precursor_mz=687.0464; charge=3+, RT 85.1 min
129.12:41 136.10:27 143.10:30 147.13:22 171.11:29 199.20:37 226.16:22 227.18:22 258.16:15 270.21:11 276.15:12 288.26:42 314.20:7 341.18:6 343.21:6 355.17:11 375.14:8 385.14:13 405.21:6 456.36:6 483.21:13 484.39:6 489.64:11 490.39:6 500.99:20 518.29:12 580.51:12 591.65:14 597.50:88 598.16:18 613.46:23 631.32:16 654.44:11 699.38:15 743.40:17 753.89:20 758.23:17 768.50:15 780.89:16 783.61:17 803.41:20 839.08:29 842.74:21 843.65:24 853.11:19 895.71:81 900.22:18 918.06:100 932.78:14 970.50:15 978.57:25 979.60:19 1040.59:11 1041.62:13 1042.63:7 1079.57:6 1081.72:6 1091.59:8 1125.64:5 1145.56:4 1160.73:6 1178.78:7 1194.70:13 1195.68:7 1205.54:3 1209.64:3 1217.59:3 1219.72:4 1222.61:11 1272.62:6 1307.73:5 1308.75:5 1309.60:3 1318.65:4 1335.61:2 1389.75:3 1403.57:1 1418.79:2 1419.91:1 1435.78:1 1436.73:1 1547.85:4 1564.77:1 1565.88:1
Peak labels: 895.71 [y15^2], 129.12 [y1-H2O], 143.10 [a2], 171.11 [b2], 978.57 [y8], 613.46 [y5-H2O], 147.13 [y1], 979.60 [y8 13C], 598.16 [y10^2], 631.32 [y5], 258.16 [y2-H2O], 768.50 [y6], 1194.70 [y10], 518.29 [y4], 276.15 [y2], 270.21 [b3], 654.44 [y11^2], 1091.59 [y9], 1178.78 [b11], 1195.68 [y10 13C], 1081.72 [b10], 1160.73 [b11-H2O], 405.21 [y3], 1307.73 [y11], 1547.85 [y13-NH3], 1435.78 [y12], 1436.73 [y12 13C], 1564.77 [y13], 1565.88 [y13 13C]
Best hit: IGVPQEQLCLPLHILEEK, probability 0.99
Matched intensity: 35%; Cleavages seen: 15 of 17; Residues whose order the peaks leave open: I1-G2, P4-Q5

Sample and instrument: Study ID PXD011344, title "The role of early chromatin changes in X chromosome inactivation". The sample derives from Mus musculus. Conditions of this sample: strain: TX1072 female embryonic stem cell line or derived clone; material: embryonic stem cell nuclear extract; extract: anti-FLAG immunoprecipitation, on-bead digest. The digesting enzyme was trypsin. Instrument: Orbitrap Fusion; fragmentation: HCD. MS2 resolution: low (0.5 m/z tolerance).